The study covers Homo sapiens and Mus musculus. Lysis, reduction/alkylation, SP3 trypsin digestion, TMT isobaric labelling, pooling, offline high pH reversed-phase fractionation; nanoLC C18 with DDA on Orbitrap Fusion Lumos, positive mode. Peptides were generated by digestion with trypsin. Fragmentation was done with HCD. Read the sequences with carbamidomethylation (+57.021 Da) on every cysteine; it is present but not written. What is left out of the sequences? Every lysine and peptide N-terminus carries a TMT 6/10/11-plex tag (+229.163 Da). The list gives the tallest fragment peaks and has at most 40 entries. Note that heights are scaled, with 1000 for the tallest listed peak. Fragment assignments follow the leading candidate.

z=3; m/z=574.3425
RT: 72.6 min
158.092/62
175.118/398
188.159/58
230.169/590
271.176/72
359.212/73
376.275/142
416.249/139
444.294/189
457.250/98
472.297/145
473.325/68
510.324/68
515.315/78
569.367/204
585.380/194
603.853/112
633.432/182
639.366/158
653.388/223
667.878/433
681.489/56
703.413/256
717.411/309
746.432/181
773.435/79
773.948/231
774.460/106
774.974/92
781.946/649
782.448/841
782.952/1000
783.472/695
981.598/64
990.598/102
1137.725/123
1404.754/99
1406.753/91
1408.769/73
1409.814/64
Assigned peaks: y(1)-NH3 = 158.092 | y(1) = 175.118 | whole tag = 230.169 | y(2)-NH3 = 271.176 | b(1) = 416.249 | y(4) = 444.294 | b(4)++ = 510.324 | b(2) = 515.315 | y(8)++ = 603.853 | b(6)++ = 639.366 | y(9)++ = 653.388 | b(7)++ = 667.878 | b(8)++ = 717.411 | b(9)++ = 773.948
Ranked matches:
* WVFKEEGVLR | very high
Theoretical neutral mass: 1720.0078 Da
Error: -1.2 ppm
Bond coverage: 7 of 9
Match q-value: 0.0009
Measured neutral mass: 1720.006 Da
Residues the ladder does not order: F3-K4